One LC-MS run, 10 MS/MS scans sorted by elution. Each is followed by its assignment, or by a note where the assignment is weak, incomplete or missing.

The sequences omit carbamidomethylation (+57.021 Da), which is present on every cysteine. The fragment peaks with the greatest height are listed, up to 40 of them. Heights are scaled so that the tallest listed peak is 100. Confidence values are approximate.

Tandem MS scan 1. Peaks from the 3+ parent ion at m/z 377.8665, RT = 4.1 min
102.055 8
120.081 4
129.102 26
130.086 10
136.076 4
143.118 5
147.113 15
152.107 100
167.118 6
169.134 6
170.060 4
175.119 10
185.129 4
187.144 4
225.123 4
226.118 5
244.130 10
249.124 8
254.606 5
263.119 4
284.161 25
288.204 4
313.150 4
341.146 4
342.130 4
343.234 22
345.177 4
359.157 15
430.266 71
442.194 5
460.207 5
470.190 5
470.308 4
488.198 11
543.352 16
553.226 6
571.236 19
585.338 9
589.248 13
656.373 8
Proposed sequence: KDDETLSK[+68.0262]K
Chance of being right: 99%
Could also be: n/a
Modified residues: crotonylation on K8
Formula: C48H82N12O19
Protein's organism: Escherichia coli
Precursor neutral mass: 1130.578 Da
Peak annotations: 102.055 -> imm. E, 129.102 -> y1-H2O, 130.086 -> y1-NH3, 147.113 -> y1, 226.118 -> b2-H2O, 244.130 -> b2, 284.161 -> int. SK[+68.0262], 341.146 -> b3-H2O, 342.130 -> b3-NH3, 343.234 -> y2, 359.157 -> b3, 430.266 -> y3, 460.207 -> a4, 470.190 -> b4-H2O, 488.198 -> b4, 543.352 -> y4, 571.236 -> b5-H2O, 589.248 -> b5

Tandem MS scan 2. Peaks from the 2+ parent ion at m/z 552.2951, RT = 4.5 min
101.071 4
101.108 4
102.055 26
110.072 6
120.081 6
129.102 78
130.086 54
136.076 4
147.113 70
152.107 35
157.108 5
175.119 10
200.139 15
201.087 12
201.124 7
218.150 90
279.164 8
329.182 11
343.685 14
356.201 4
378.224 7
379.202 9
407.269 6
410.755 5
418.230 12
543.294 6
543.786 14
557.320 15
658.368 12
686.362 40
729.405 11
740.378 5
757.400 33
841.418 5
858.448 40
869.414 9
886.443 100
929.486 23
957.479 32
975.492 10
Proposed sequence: RGFK[+68.0262]EAEAK
Chance of being right: 99%
Could also be: n/a
Modified residues: crotonylation on K4
Formula: C49H78N14O15
Protein's organism: Escherichia coli
Precursor neutral mass: 1102.576 Da
Peak annotations: 101.108 -> imm. K, 102.055 -> imm. E, 120.081 -> imm. F, 129.102 -> y1-H2O, 130.086 -> y1-NH3, 147.113 -> y1, 200.139 -> y2-H2O, 201.087 -> int. EA, 201.124 -> y2-NH3, 218.150 -> y2, 279.164 -> b4^2+, 329.182 -> y3-H2O, 343.685 -> b5^2+, 379.202 -> b6^2+, 418.230 -> y4, 543.294 -> p-H2O^2+, 543.786 -> p-NH3^2+, 557.320 -> b4, 658.368 -> a5, 686.362 -> b5, 729.405 -> a6, 740.378 -> b6-NH3, 757.400 -> b6, 858.448 -> a7, 869.414 -> b7-NH3, 886.443 -> b7, 929.486 -> a8, 957.479 -> b8

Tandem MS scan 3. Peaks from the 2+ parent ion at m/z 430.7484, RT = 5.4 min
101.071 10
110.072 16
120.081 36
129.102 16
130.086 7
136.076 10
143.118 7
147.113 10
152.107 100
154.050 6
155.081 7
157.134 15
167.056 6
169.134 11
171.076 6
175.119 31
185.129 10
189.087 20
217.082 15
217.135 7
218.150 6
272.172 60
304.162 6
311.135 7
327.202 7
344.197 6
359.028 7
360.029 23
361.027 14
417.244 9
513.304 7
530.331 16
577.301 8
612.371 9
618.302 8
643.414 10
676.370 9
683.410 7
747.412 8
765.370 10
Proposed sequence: LAVK[+68.0262]M[+15.9949]SK
Chance of being right: 90%
Could also be: n/a
Modified residues: crotonylation on K4 and oxidation on M5
Formula: C38H69N9O11S
Protein's organism: Escherichia coli
Precursor neutral mass: 859.482 Da
Peak annotations: 129.102 -> y1-H2O, 130.086 -> y1-NH3, 147.113 -> y1, 157.134 -> a2, 185.129 -> b2, 513.304 -> y4-CH4SO, 577.301 -> y4, 612.371 -> y5-CH4SO, 676.370 -> y5, 683.410 -> y6-CH4SO, 747.412 -> y6

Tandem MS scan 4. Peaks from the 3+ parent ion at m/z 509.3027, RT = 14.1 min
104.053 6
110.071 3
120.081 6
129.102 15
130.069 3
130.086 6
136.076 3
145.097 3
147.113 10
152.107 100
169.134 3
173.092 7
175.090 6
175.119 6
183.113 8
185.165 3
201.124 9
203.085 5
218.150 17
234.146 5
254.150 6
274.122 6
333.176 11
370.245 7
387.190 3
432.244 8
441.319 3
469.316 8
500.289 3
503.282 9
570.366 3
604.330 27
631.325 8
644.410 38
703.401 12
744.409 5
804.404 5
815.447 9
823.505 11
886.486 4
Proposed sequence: KGAIVTGK[+68.0262]VTAVDAK
Chance of being right: 99%
Could also be: n/a
Modified residues: crotonylation on K8
Formula: C68H120N18O21
Protein's organism: Escherichia coli
Precursor neutral mass: 1524.886 Da
Peak annotations: 120.081 -> b3-H2O^2+, 129.102 -> y1-H2O, 130.086 -> y1-NH3, 147.113 -> y1, 201.124 -> y2-NH3, 218.150 -> y2, 333.176 -> y3, 370.245 -> b4, 387.190 -> int. TAVD, 432.244 -> y4, 441.319 -> a5, 469.316 -> b5, 503.282 -> y5, 570.366 -> b6, 604.330 -> y6, 703.401 -> y7, 823.505 -> b8

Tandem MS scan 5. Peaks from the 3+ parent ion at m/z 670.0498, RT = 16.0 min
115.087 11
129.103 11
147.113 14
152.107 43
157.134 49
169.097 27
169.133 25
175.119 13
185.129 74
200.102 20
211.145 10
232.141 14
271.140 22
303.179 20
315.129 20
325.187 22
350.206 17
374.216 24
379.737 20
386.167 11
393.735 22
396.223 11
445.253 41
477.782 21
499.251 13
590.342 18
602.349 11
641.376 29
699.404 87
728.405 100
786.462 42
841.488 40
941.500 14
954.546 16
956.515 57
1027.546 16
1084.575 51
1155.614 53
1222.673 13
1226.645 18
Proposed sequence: K[+68.0262]HQKPVPALNQPGGIVEK
Chance of being right: 55%
Could also be: KHQK[+68.0262]PVPALNQPGGIVEK, probability 30%
Positional isomers that this scan does not fully resolve.
Protein's organism: Escherichia coli
Precursor neutral mass: 2007.128 Da
Peak annotations (top candidate): 129.103 -> y1-H2O, 147.113 -> y1, 169.133 -> a1, 325.187 -> int. PGGI, 350.206 -> y7^2+, 393.735 -> b6^2+, 396.223 -> int. PALN, 477.782 -> b8^2+, 590.342 -> b4, 602.349 -> y6, 699.404 -> y7, 786.462 -> b6, 941.500 -> y9, 954.546 -> b8, 1222.673 -> y12

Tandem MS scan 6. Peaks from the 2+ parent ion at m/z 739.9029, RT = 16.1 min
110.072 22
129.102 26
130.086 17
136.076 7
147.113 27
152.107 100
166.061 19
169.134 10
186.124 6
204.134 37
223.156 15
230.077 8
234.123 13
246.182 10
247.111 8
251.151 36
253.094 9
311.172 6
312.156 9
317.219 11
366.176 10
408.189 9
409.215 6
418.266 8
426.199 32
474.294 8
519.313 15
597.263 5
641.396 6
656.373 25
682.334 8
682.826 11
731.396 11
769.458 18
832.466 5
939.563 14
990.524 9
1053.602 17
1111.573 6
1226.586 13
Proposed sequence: NDK[+68.0262]NGIIHTTIGK
Chance of being right: 99%
Could also be: n/a
Modified residues: crotonylation on K3
Formula: C64H107N19O21
Protein's organism: Escherichia coli
Precursor neutral mass: 1477.791 Da
Peak annotations: 110.072 -> imm. H, 129.102 -> y1-H2O, 130.086 -> y1-NH3, 147.113 -> y1, 186.124 -> y2-H2O, 204.134 -> y2, 223.156 -> int. IH-CO, 230.077 -> b2, 251.151 -> int. IH, 311.172 -> int. K[+68.0262]N, 312.156 -> int. DK[+68.0262], 317.219 -> y3, 408.189 -> b3-H2O, 418.266 -> y4, 426.199 -> b3, 519.313 -> y5, 597.263 -> b5, 656.373 -> y6, 731.396 -> p-NH3^2+, 769.458 -> y7, 939.563 -> y9, 1053.602 -> y10

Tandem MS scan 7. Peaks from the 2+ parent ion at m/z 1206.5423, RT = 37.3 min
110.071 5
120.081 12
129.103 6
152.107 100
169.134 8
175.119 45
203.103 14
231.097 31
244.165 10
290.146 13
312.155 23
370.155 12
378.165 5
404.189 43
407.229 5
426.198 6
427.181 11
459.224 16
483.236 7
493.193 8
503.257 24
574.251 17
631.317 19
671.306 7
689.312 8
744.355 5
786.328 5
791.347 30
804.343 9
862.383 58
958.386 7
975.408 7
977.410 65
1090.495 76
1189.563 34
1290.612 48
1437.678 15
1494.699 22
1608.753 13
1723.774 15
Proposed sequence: TEFDK[+68.0262]DNGFTVLDACQVNDR
Chance of being right: 99%
Could also be: n/a
Modified residues: crotonylation on K5
Formula: C102H154N28O38S
Protein's organism: Escherichia coli
Precursor neutral mass: 2411.070 Da
Peak annotations: 120.081 -> imm. F, 175.119 -> y1, 203.103 -> a2, 231.097 -> b2, 290.146 -> y2, 312.155 -> int. DK[+68.0262], 378.165 -> b3, 404.189 -> y3, 426.198 -> int. K[+68.0262]DN, 427.181 -> int. DK[+68.0262]D, 459.224 -> int. FDK[+68.0262], 493.193 -> b4, 503.257 -> y4, 574.251 -> int. FDK[+68.0262]D, 631.317 -> y5, 671.306 -> b5-H2O, 689.312 -> b5, 786.328 -> b6-H2O, 791.347 -> y6, 804.343 -> b6, 862.383 -> y7, 958.386 -> b8-NH3, 975.408 -> b8, 977.410 -> y8, 1090.495 -> y9, 1189.563 -> y10, 1290.612 -> y11, 1437.678 -> y12, 1494.699 -> y13, 1608.753 -> y14, 1723.774 -> y15

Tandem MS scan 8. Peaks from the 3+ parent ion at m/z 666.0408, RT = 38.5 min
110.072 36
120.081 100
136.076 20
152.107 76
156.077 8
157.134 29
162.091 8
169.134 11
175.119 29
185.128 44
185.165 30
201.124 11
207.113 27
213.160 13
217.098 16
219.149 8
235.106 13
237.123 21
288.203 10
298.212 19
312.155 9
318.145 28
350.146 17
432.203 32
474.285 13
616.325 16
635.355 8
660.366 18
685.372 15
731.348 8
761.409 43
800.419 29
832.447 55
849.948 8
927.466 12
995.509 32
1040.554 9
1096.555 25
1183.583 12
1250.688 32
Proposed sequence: LAIVPDHPLLK[+68.0262]DAIPCR
Chance of being right: 99%
Could also be: n/a
Modified residues: crotonylation on K11
Formula: C91H150N24O24S
Protein's organism: Escherichia coli
Precursor neutral mass: 1995.101 Da
Peak annotations: 110.072 -> imm. H, 157.134 -> a2, 175.119 -> y1, 185.128 -> b2, 298.212 -> b3, 312.155 -> int. VPD, 350.146 -> int. PDH, 432.203 -> y3, 616.325 -> y5, 660.366 -> p-NH3^3+, 685.372 -> y11-H2O^2+, 731.348 -> y6, 800.419 -> y13^2+, 849.948 -> y14^2+, 927.466 -> y7, 1040.554 -> y8, 1250.688 -> y10
Looks chimeric with: FSTYATWWIR (2+), giving 235.106 -> b2, 288.203 -> y2, 474.285 -> y3, 761.409 -> y5, 832.447 -> y6, 995.509 -> y7, 1096.555 -> y8, 1183.583 -> y9

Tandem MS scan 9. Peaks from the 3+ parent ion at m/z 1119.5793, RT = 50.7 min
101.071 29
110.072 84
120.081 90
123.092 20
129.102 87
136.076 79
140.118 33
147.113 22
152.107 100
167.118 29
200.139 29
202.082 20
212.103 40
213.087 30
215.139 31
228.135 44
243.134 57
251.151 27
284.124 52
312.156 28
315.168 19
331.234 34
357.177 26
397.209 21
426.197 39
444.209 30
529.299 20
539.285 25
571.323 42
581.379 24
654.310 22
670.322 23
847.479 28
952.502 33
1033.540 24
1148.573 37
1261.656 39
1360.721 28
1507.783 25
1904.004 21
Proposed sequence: LENSLGGIK[+68.0262]DMGGLPDALFVIDADHEHIAIK
Chance of being right: 90%
Could also be: n/a
Modified residues: crotonylation on K9
Formula: C150H238N38O47S
Protein's organism: Escherichia coli
Precursor neutral mass: 3355.716 Da
Peak annotations: 110.072 -> imm. H, 120.081 -> imm. F, 129.102 -> y1-H2O, 147.113 -> y1, 202.082 -> int. NS, 213.087 -> int. PD, 215.139 -> a2, 228.135 -> int. LGG, 243.134 -> b2, 251.151 -> int. HI, 284.124 -> int. PDA, 312.156 -> int. K[+68.0262]D, 315.168 -> int. NSL, 331.234 -> y3, 357.177 -> b3, 397.209 -> int. LPDA, 426.197 -> b4-H2O, 444.209 -> b4, 539.285 -> b5-H2O, 581.379 -> y5, 654.310 -> b7-NH3, 847.479 -> y7, 952.502 -> y17^2+, 1033.540 -> y9, 1148.573 -> y10, 1261.656 -> y11, 1360.721 -> y12, 1507.783 -> y13, 1904.004 -> y17

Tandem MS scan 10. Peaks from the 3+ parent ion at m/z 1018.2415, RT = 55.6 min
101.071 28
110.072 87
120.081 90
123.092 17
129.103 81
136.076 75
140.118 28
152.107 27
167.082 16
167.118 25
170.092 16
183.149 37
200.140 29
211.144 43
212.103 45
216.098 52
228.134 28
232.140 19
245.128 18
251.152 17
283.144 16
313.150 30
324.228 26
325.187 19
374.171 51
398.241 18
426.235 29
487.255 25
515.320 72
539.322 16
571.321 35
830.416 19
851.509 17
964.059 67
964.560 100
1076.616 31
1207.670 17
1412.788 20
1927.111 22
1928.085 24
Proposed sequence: TNPLLTPFELPPFSK[+68.0262]ILPEHVVPAVTK
Chance of being right: 90%
Could also be: n/a
Modified residues: crotonylation on K15
Formula: C147H230N32O38
Protein's organism: Escherichia coli
Precursor neutral mass: 3051.703 Da
Peak annotations: 110.072 -> imm. H, 120.081 -> imm. F, 129.103 -> y1-H2O, 216.098 -> b2, 313.150 -> b3, 324.228 -> int. PLL, 325.187 -> int. NPL, 374.171 -> int. PFE, 398.241 -> a4, 426.235 -> b4, 487.255 -> int. PFEL, 515.320 -> y5, 539.322 -> b5, 964.059 -> y17^2+, 964.560 -> y17^2+ isotope, 1076.616 -> y10, 1927.111 -> y17

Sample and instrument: In terms of species, the sample is from Escherichia coli. Conditions of this sample: material: whole-cell protein; genotype: wild type; extract: crotonyl-lysine peptide enrichment. Proteolytic enzyme: trypsin. Acquired on Q Exactive with HCD.